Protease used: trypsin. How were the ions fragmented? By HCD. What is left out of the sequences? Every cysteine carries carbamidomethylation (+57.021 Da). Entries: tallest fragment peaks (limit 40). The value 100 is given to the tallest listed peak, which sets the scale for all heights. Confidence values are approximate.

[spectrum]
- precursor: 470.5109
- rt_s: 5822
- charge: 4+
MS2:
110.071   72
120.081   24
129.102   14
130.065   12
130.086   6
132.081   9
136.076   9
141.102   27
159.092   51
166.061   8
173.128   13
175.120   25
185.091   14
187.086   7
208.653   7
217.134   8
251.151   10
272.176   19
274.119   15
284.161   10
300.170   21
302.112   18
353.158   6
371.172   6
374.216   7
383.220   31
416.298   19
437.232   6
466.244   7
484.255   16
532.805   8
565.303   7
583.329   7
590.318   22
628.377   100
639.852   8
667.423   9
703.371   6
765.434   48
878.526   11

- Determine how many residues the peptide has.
  Length: 15 residues.

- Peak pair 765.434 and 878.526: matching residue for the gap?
  Observed 113.092, residue mass 113.084, matched to leucine or isoleucine (L/I).

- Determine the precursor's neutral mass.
  The neutral mass is 1878.014 Da, from (m/z − 1.00728) × 4.

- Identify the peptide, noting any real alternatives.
  IWTTVVDWIHPDLKR (confident, 99%)

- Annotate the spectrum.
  {"immonium H": 110.071, "immonium W": 159.092, "y1": 175.120, "y3++": 208.653, "int(IH)": 251.151, "a2": 272.176, "int(DW-CO)": 274.119, "b2": 300.170, "int(DW)": 302.112, "y6-H2O++": 374.216, "y6++": 383.220, "y3": 416.298, "int(WIH)": 437.232, "b4-H2O": 484.255, "y8++": 532.805, "b5-H2O": 583.329, "y9++": 590.318, "y5": 628.377, "y10++": 639.852, "y6": 765.434, "y7": 878.526}

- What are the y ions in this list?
  y1, y3, y5, y6, y7, y8, y9 and y10.